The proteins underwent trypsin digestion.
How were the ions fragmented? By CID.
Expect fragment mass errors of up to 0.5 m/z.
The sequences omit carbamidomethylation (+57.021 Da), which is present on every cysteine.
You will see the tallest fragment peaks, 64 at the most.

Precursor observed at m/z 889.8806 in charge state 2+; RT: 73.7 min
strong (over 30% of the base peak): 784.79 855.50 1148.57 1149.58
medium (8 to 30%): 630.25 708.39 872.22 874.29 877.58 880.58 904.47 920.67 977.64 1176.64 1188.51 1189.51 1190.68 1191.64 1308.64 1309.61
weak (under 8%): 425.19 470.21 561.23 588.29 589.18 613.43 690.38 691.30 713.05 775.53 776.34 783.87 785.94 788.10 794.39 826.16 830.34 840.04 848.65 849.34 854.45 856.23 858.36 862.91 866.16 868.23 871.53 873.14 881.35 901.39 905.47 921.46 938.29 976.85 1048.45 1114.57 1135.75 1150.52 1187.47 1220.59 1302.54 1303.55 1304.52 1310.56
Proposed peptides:
- ANDEEGDFAELYMFK [90%]
Elemental formula: C79H111N17O28S | Mass error: -2.2 ppm | Cleavages seen: 6 of 14 | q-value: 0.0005 | Precursor neutral mass: 1777.747 Da
Marked peaks: y3 = 425.19; y6 = 830.34; y7 = 901.39; y8 = 1048.45; b11 = 1191.64; y10 = 1220.59